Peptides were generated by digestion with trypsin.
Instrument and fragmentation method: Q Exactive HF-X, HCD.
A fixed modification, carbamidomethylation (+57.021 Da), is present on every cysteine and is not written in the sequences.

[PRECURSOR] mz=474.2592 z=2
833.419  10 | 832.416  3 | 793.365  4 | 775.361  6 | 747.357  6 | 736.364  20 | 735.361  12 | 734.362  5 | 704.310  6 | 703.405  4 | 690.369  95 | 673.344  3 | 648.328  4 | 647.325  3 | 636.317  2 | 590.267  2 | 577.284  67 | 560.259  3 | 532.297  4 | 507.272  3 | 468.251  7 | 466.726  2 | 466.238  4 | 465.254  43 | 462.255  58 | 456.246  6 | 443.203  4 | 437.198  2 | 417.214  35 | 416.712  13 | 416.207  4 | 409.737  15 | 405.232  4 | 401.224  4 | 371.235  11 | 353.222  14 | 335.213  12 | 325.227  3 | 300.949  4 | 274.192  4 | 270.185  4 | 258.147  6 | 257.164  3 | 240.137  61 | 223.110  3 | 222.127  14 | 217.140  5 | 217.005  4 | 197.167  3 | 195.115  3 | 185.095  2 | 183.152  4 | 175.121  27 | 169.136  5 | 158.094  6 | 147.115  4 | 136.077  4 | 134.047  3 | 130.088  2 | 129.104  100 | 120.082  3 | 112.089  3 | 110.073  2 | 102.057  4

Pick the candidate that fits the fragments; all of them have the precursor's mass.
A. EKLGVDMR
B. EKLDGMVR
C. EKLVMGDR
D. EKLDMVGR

B, namely EKLDGMVR. Match counts for b and y ions: 6 for A, 9 for B, 6 for C and 7 for D.

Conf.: 99%
Assignments: 690.369 (y6), 577.284 (y5), 240.137 (b2-H2O), 462.255 (y4), 465.254 (precursor-H2O++), 175.121 (y1), 409.737 (y7++), 353.222 (b3-H2O), 371.235 (b3), 468.251 (b4-H2O), 158.094 (y1-NH3), 258.147 (b2), 274.192 (y2), 401.224 (y7-NH3++), 102.057 (a1), 405.232 (y3), 257.164 (y2-NH3), 112.089 (imm(R-NH3)), 673.344 (y6-NH3), 560.259 (y5-NH3)